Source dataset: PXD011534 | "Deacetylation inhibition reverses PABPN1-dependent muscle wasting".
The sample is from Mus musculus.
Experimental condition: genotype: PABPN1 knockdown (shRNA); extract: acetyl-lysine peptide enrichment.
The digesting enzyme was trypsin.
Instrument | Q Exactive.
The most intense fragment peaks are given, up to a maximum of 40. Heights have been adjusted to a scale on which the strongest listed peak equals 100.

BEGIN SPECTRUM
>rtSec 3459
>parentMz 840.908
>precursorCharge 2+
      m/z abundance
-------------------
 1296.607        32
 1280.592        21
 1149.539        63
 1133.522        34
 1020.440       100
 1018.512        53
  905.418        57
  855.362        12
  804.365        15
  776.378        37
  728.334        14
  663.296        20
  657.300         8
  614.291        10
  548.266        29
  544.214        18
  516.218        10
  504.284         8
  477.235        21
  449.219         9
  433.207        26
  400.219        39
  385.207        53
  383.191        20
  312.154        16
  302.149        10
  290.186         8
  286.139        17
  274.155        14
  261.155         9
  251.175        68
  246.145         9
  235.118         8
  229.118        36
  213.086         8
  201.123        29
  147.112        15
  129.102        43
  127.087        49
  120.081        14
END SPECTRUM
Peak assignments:
- 1149.539: y10
- 905.418: y8
- 385.207: b3
- 129.102: y1-H2O
- 776.378: y7
- 1296.607: y11
- 548.266: y5
- 433.207: int. DK[+42.0106]F
- 663.296: y6
- 286.139: int. LDG
- 147.112: y1
- 120.081: imm F
- 261.155: y2
- 449.219: int. K[+42.0106]FM
Possible identities:
1. VDK[+42.0106]FMIELDGTENK - almost certain
Mods: acetylation on K3; Formula: C73H117N17O26S; Calculated mass: 1679.8076 Da; Share of listed intensity explained: 40%; Bond coverage: 8 of 13; From protein: Beta-enolase (Eno3, P21550); Residues: 90-103; Taxon: Mus musculus; Precursor neutral mass: 1679.801 Da; Order not shown by the fragments: V1-K3, M5-I6, G10-E12